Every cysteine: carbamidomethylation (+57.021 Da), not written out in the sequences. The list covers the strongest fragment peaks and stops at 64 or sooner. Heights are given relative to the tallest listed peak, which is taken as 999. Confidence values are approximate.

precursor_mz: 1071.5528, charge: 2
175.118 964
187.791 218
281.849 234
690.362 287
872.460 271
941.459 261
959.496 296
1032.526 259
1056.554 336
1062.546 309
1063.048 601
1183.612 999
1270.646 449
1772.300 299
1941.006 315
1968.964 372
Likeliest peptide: SRGSKENLSPPLGECLLER
Est. probability: 0.90
Formula: C89H152N28O31S
Intensity explained: 74%
Bonds covered: 5 of 18
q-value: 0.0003
From protein: Prothrombin (F2, P18292)
Position in protein: 201-219
Precursor neutral mass: 2141.091 Da
Explained peaks:
mz,ion
175.118,y1
690.362,y5
872.460,b8
941.459,y17-NH3++
959.496,b9
1056.554,b10
1062.546,precursor-H2O++
1063.048,precursor-NH3++
1183.612,y10
1270.646,y11

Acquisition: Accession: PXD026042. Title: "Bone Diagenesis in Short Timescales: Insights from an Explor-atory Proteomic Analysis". This sample is of Rattus rattus origin. Exploratory bottom-up proteomics of rat limb bones to see how post-mortem conditions affect bone protein decay over short forensic timescales. Whole carcasses and excised fleshed limbs were exposed on a plastic surface, and defleshed bones were buried in soil. Samples were retrieved at intervals over 28 weeks, with 0-week controls. Sample conditions: material: limb bone; extract: acid-insoluble guanidine hydrochloride extract. Digestion: trypsin. The data come from Q Exactive HF.